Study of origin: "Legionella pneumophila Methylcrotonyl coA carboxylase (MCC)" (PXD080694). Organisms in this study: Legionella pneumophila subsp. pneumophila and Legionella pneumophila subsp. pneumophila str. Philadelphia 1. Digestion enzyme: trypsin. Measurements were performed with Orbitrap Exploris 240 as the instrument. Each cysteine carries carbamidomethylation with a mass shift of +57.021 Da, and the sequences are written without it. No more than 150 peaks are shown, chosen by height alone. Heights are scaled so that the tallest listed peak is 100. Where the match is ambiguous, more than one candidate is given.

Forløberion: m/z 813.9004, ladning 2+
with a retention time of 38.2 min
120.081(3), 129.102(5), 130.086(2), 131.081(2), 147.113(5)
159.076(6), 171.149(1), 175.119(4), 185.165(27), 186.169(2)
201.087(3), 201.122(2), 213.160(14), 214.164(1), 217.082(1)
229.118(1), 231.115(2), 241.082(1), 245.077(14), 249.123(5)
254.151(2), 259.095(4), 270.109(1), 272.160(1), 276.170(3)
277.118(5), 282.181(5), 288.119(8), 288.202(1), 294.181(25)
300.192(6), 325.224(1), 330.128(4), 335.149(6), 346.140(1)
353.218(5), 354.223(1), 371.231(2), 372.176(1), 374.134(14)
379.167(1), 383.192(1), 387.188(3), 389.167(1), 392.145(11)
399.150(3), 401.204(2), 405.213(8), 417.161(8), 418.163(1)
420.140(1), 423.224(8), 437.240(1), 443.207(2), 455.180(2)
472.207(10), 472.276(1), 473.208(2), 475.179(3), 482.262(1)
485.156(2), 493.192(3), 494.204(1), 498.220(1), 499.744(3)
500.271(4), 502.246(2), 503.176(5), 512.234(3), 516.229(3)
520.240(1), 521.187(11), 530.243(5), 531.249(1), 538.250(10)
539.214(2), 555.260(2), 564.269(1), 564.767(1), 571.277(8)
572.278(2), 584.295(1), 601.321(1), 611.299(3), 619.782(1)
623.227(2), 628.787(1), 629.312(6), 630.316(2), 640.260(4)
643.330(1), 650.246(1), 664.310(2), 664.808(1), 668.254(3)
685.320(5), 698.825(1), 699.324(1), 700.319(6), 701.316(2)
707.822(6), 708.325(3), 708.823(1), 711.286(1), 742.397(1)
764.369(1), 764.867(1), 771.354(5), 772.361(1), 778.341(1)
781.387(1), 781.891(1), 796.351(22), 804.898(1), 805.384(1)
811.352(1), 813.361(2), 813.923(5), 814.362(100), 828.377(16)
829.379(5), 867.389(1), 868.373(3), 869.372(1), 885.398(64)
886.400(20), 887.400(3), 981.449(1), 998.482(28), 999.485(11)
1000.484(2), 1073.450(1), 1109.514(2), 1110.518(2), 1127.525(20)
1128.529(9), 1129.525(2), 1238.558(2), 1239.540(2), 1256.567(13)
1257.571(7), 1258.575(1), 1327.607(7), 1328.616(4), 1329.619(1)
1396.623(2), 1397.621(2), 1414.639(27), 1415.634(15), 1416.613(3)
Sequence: VISAEELGGAEVHCR (confident)
Modified residues: only the fixed ones; Intensity explained: 58%; Bonds covered: 14 of 14; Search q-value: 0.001; Organism: Legionella pneumophila; Observed mass: 1625.786 Da; Peptide ends: one end was not made by the enzyme; Residues the ladder does not order: none
Explained peaks: int. SA-CO = 131.081, int. SA = 159.076, y(1) = 175.119, a(2) = 185.165, a(2) 13C = 186.169, int. AE = 201.087, int. IS = 201.122, b(2) = 213.160, b(2) 13C = 214.164, int. EV = 229.118, int. ISA-H2O = 254.151, int. SAE-H2O = 270.109, int. ISA = 272.160, b(3)-H2O = 282.181, int. SAE = 288.119, b(3) = 300.192, int. AEE = 330.128, y(2) = 335.149, b(4)-H2O = 353.218, b(4)-H2O 13C = 354.223, b(4) = 371.231, int. EEL = 372.176, int. ISAE = 401.204, int. SAEE = 417.161, int. SAEE 13C = 418.163, y(8)++ = 443.207, y(3)-NH3 = 455.180, y(3) = 472.207, a(5) = 472.276, y(3) 13C = 473.208, b(5)-H2O = 482.262, y(9)++ = 499.744, b(5) = 500.271, y(10)-H2O++ = 555.260, y(10)++ = 564.269, y(10)++ 13C = 564.767, y(4) = 571.277, y(4) 13C = 572.278, a(6) = 601.321, b(6)-H2O = 611.299, y(11)-H2O++ = 619.782, y(11)++ = 628.787, b(6) = 629.312, b(6) 13C = 630.316, y(12)++ = 664.310, y(12)++ 13C = 664.808, y(5) = 700.319, y(5) 13C = 701.316, y(13)++ = 707.822, y(13)++ 13C = 708.325, y(13)++ 13C2 = 708.823, b(7) = 742.397, y(14)++ = 764.369, y(14)++ 13C = 764.867, y(6) = 771.354, y(6) 13C = 772.361, parent-H2O++ = 804.898, parent-NH3++ = 805.384, y(7)-NH3 = 811.352, y(7) = 828.377, y(7) 13C = 829.379, y(8)-H2O = 867.389, y(8)-NH3 = 868.373, y(8)-NH3 13C = 869.372, y(8) = 885.398, y(8) 13C = 886.400, y(8) 13C2 = 887.400, y(9)-NH3 = 981.449, y(9) = 998.482, y(9) 13C = 999.485, y(9) 13C2 = 1000.484, y(10)-H2O = 1109.514, y(10)-H2O 13C = 1110.518, y(10) = 1127.525, y(10) 13C = 1128.529, y(10) 13C2 = 1129.525, y(11)-H2O = 1238.558, y(11)-NH3 = 1239.540, y(11) = 1256.567, y(11) 13C = 1257.571, y(11) 13C2 = 1258.575, y(12) = 1327.607, y(12) 13C = 1328.616, y(12) 13C2 = 1329.619, y(13)-H2O = 1396.623, y(13)-NH3 = 1397.621, y(13) = 1414.639, y(13) 13C = 1415.634